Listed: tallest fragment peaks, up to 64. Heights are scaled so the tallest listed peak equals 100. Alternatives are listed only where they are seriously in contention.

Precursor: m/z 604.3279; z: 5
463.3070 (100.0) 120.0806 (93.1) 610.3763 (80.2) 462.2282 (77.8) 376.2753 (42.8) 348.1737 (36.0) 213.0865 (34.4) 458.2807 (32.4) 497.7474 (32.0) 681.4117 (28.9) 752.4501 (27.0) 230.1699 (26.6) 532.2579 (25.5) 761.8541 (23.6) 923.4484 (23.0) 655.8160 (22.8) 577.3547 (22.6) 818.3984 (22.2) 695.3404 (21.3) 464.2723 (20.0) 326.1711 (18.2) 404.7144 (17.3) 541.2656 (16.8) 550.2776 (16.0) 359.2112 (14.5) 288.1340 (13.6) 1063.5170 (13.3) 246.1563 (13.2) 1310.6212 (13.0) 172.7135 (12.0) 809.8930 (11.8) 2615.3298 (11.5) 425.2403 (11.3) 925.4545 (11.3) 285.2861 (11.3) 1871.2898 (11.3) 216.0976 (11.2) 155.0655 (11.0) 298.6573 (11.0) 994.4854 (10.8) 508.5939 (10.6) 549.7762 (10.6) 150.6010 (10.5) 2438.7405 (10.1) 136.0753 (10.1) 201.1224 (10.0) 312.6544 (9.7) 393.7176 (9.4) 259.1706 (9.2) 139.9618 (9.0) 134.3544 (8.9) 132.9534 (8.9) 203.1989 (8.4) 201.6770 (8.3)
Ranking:
* RGIHC[Carbamidomethyl]AIDASQTPDIVFASILAAFSK[TMT6plex] | almost certain
Modifications: carbamidomethylation on C5 and a TMT 6/10/11-plex tag on K26
Molecular formula: C132[13C]4H218N35[15N]O39S
Calculated mass: 3016.6007 Da
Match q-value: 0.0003
Organism: Mus musculus
Neutral mass: 3016.603 Da
Residues the ladder does not order: R1-H4, Q11-T12, P13-D14, V16-L21
Annotated peaks:
463.3070 (100.0) [y2] 120.0806 (93.1) [immonium F] 610.3763 (80.2) [y3] 462.2282 (77.8) [b8(2+)] 376.2753 (42.8) [y1] 348.1737 (36.0) [b6(2+)] 213.0865 (34.4) [int PD] 458.2807 (32.4) [unassigned] 497.7474 (32.0) [b9(2+)] 681.4117 (28.9) [y4] 752.4501 (27.0) [y5] 230.1699 (26.6) [whole tag] 532.2579 (25.5) [b10-H2O(2+)] 761.8541 (23.6) [b14(2+)] 923.4484 (23.0) [b8] 655.8160 (22.8) [b12(2+)] 577.3547 (22.6) [unassigned] 818.3984 (22.2) [b15(2+)] 695.3404 (21.3) [b6] 464.2723 (20.0) [b4] 326.1711 (18.2) [int PDI] 404.7144 (17.3) [b7(2+)] 541.2656 (16.8) [b10(2+)] 550.2776 (16.0) [unassigned] 359.2112 (14.5) [unassigned] 288.1340 (13.6) [unassigned] 1063.5170 (13.3) [b10-H2O] 246.1563 (13.2) [unassigned] 1310.6212 (13.0) [b12] 172.7135 (12.0) [unassigned] 809.8930 (11.8) [unassigned] 2615.3298 (11.5) [unassigned] 425.2403 (11.3) [int PDIV] 925.4545 (11.3) [unassigned] 285.2861 (11.3) [unassigned] 1871.2898 (11.3) [unassigned] 216.0976 (11.2) [int SQ] 155.0655 (11.0) [unassigned] 298.6573 (11.0) [unassigned] 994.4854 (10.8) [b9] 508.5939 (10.6) [unassigned] 549.7762 (10.6) [unassigned] 150.6010 (10.5) [unassigned] 2438.7405 (10.1) [unassigned] 136.0753 (10.1) [unassigned] 201.1224 (10.0) [int SI] 312.6544 (9.7) [b5(2+)] 393.7176 (9.4) [unassigned] 259.1706 (9.2) [unassigned] 139.9618 (9.0) [unassigned] 134.3544 (8.9) [unassigned] 132.9534 (8.9) [unassigned] 203.1989 (8.4) [unassigned] 201.6770 (8.3) [unassigned]

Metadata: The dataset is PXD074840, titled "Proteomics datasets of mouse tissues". Sampled organism(s): Mus musculus. Tissue-resolved proteome and N-glycoproteome atlas of adult male and female C57BL/6N mice across many tissues. Each tissue was analysed as a TMT 11-plex set of five males and five females plus a pooled reference. Sample details: strain: C57BL/6N; sex: male and female mixed in TMT set. Protein cleavage by trypsin. Instrument: Orbitrap Exploris 240 (fragmentation by HCD).